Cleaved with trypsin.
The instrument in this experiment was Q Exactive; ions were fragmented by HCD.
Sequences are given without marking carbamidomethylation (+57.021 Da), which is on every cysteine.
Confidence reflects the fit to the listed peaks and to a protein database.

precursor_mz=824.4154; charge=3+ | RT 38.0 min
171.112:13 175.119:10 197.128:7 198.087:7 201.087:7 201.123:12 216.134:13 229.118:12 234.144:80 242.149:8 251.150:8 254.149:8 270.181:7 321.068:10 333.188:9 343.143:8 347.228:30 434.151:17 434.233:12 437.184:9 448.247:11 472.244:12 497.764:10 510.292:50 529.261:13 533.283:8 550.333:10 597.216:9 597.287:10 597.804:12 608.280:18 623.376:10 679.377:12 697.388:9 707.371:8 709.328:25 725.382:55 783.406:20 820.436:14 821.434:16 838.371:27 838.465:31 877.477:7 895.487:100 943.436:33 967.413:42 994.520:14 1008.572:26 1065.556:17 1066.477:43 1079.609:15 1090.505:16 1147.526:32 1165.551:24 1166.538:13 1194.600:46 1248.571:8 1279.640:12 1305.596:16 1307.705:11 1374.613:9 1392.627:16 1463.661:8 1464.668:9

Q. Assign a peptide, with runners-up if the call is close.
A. KLDN[Deamidated]GPVIGIASGTGFCCIYISK (fairly confident)

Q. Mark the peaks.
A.
234.144,y2 +SK
347.228,y3 +I
510.292,y4 +Y
623.376,y5 +I
783.406,y6 +C
943.436,y7 +C
1090.505,y8 +F
1147.526,y9 +G
1248.571,y10 +T
1305.596,y11 +G
1392.627,y12 +S
1463.661,y13 +A
472.244,b4
529.261,b5 +G
725.382,b7 +PV
838.465,b8 +I
895.487,b9 +G
448.247,b9^2
1008.572,b10 +I
1079.609,b11 +A
216.134,y2-18
1374.613,y12-18
707.371,b7-18
821.434,b8-17
877.477,b9-18
697.388,a7
171.112,int. IG
197.128,int. PV
201.123,int. IS
229.118,int. LD
242.149,int. GIA
254.149,int. GPV
270.181,int. VIG
321.068,int. CC
434.151,int. CCI
437.184,int. CIY
597.216,int. CCIY
1464.668,y13 13C